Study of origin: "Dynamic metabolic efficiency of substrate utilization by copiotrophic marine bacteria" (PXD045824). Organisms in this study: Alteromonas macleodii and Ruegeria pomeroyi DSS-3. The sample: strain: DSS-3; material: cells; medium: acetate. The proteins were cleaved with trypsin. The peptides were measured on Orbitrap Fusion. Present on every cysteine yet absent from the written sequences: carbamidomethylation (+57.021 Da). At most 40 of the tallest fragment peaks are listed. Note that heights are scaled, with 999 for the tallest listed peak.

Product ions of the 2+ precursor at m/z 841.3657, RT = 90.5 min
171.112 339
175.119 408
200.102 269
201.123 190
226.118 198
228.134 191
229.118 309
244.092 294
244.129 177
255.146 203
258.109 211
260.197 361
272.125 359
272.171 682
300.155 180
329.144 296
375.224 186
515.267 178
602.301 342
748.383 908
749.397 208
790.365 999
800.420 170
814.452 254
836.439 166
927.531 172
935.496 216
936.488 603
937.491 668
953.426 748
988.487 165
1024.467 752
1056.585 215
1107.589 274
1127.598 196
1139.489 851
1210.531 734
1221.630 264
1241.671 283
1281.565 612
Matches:
- GDVEAADAYGMSGWPR, probability 99%
Mods: none
Monoisotopic mass: 1680.7202 Da
Matched intensity: 55%
Cleavages seen: 11 of 15
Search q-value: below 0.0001
From protein: His/Glu/Gln/Arg/opine family ABC transporter, permease protein (SPO1304, Q5LTV8)
Location: 146-161
Order taken from the database: G1-V3, G10-M11, G13-W14
Assignments:
y1 175.119
int. VE-CO 201.123
int. VE 229.118
a3 244.129
y2-NH3 255.146
int. AAD 258.109
b3 272.125
y2 272.171
int. VEA 300.155
int. AADA 329.144
y4 515.267
y5 602.301
y7 790.365
y8 953.426
y9 1024.467
y10 1139.489
y11 1210.531
y12 1281.565